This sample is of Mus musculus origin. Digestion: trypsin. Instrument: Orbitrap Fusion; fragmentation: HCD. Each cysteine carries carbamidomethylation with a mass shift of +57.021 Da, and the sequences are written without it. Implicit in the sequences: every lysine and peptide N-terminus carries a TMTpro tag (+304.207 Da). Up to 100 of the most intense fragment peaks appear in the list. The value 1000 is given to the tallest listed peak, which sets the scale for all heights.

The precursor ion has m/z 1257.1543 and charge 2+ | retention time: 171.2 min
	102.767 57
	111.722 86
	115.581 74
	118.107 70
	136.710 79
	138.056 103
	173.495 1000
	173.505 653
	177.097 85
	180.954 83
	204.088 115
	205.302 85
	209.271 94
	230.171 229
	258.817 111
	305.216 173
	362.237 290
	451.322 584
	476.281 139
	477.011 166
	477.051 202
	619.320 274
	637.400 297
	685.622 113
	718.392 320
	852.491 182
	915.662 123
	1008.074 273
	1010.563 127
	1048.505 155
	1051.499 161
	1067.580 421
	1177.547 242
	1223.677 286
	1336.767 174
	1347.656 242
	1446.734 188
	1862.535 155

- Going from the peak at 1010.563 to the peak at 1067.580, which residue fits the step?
  Observed difference: 57.017. Matching residue: glycine (G). Residue mass: 57.021.

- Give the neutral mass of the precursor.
  2512.294 Da [(m/z − 1.00728) × 2].

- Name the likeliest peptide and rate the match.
  GPCVSENELGVGGTSQWK (confidence 99%)

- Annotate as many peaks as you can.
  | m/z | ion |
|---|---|
| 305.216 | intact tag |
| 362.237 | b1 |
| 451.322 | y1 |
| 619.320 | b3 |
| 637.400 | y2 |
| 718.392 | b4 |
| 852.491 | y4 |
| 1010.563 | y6 |
| 1048.505 | b7 |
| 1067.580 | y7 |
| 1177.547 | b8 |
| 1223.677 | y9 |
| 1336.767 | y10 |
| 1347.656 | b10 |
| 1446.734 | b11 |

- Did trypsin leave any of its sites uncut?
  No missed cleavages.

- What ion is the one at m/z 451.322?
  m/z 451.322 represents y1, namely the last residue (K), charge 1+.

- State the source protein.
  Protein transport protein Sec23B (Sec23b, Q9D662), residues 432 to 449.

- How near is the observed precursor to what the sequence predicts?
  The theoretical value, m/z 1257.1511, yields a relative error of +2.5 ppm.